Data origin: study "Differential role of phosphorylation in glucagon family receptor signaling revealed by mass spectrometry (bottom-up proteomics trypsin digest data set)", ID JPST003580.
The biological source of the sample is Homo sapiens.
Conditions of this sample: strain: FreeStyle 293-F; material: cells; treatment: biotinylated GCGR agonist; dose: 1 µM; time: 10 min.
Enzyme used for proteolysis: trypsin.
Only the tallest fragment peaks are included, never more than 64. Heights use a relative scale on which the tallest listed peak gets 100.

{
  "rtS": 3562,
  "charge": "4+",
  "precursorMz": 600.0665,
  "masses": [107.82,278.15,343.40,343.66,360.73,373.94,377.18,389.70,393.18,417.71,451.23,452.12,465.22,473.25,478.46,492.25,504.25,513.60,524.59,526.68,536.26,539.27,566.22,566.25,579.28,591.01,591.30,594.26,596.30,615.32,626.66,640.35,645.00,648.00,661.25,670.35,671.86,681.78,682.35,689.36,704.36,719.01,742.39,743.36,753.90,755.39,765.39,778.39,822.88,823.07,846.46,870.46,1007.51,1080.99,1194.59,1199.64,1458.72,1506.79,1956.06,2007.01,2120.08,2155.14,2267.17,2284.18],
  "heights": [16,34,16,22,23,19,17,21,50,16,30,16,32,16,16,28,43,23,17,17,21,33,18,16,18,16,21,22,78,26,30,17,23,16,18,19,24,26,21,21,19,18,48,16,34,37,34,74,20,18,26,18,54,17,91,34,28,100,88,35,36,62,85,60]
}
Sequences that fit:
1) LEAQHQALVTLWHQLHVDMK (0.99)
Elemental formula: C108H169N31O29S | Monoisotopic mass: 2396.2423 Da | Bonds covered: 13 of 19 | Source protein: Plectin (PLEC, Q15149) | Residues: 1009-1028 | Protein's organism: Homo sapiens
Explained peaks:
278.15 y(2)
393.18 y(3)
492.25 y(4)
742.39 y(6)
870.46 y(7)
1007.51 y(8)
504.25 y(8) 2+
704.36 y(11) 2+
1506.79 y(12)
753.90 y(12) 2+
1956.06 y(16)
2155.14 y(18)
2284.18 y(19)
579.28 b(5)
778.39 b(7)
389.70 b(7) 2+
2120.08 b(18)
2267.17 y(19)-NH3
755.39 b(13)-H2O 2+